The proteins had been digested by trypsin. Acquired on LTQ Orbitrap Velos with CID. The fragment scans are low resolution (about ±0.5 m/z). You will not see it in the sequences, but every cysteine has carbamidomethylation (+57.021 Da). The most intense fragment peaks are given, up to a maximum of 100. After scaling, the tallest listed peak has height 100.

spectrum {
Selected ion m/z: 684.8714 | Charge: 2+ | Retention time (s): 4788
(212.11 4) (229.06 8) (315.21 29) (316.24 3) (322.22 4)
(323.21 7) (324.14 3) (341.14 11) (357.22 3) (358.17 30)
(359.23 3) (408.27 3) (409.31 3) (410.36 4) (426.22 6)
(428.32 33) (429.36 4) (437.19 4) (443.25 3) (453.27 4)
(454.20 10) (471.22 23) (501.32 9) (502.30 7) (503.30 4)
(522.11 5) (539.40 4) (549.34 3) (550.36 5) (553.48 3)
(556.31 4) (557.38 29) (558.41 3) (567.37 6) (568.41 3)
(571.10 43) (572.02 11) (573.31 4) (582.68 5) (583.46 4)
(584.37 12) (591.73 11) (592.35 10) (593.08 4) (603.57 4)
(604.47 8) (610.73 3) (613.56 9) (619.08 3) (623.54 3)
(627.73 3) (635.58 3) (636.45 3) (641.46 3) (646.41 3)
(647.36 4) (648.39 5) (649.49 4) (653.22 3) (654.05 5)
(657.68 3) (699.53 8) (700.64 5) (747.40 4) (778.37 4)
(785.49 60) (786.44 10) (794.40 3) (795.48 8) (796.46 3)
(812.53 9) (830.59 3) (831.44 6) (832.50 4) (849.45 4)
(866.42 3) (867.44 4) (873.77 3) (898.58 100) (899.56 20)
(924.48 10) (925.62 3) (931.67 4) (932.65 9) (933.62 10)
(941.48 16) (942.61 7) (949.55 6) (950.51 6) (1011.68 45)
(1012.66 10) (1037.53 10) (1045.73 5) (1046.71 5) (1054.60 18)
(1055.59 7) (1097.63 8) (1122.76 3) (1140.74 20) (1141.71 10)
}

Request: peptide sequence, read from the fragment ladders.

Precursor (2+) at m/z 684.8714: neutral mass 1367.728 Da.

y ladder from the C-terminus, baseline water + proton = 19.018:
y ion 315.21: +296.19 = a stretch of undetermined residues
y ion 428.32: +113.11 = L/I
y ion 557.38: +129.06 = E
y ion 785.49: +228.11 = a gap, perhaps D + L/I, or E + V, or M + P, or N + N
y ion 898.58: +113.09 = L/I
y ion 1011.68: +113.10 = L/I
y ion 1140.74: +129.06 = E
Delta mass, final y ion to intact peptide (MH+): 228.00 = a gap, perhaps D + L/I, or E + V, or M + P, or N + N

b ladder, starting at 1.007 for a proton, read from the N-terminus:
b2 229.06: +228.05 = a gap, perhaps D + L/I, or E + V, or M + P, or N + N
b3 358.17: +129.11 = E
b4 471.22: +113.05 = L/I
b5 584.37: +113.15 = L/I
b6 699.53: +115.16 = D
b7 812.53: +113.00 = L/I
b8 941.48: +128.95 = E
b9 1054.60: +113.12 = L/I
From the last b ion to the whole peptide (MH+, less water): 296.12 = a stretch of undetermined residues

From these steps alone: {228.05}ELLDLEL{296.19}. I and L are not distinguished.

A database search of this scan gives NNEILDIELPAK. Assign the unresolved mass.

NN accounts for the 228.05 gap (calc. 228.086).
PAK accounts for the 296.19 gap (calc. 296.185).
The whole peptide comes to 1367.730 Da, against 1367.728 measured.

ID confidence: 99%
Marked peaks:
898.58 y8
785.49 y7
1011.68 y9
571.10 y10^2+
428.32 y4
358.17 b3
315.21 y3
557.38 y5
471.22 b4
1140.74 y10
899.56 y8 isotope
1054.60 b9
941.48 b8
584.37 b5
341.14 b3-17
924.48 b8-17
1037.53 b9-17
786.44 y7 isotope
454.20 b4-17
1141.71 y10 isotope
1012.66 y9 isotope
812.53 b7
229.06 b2
699.53 b6
795.48 b7-17
1055.59 b9 isotope
942.61 b8 isotope
567.37 b5-17
212.11 b2-17
556.31 a5
539.40 y5-18
410.36 y4-18
429.36 y4 isotope
453.27 b4-18
443.25 a4
925.62 b8-17 isotope
558.41 y5 isotope
796.46 b7-17 isotope
794.40 b7-18
359.23 b3 isotope
568.41 b5-17 isotope
1122.76 y10-18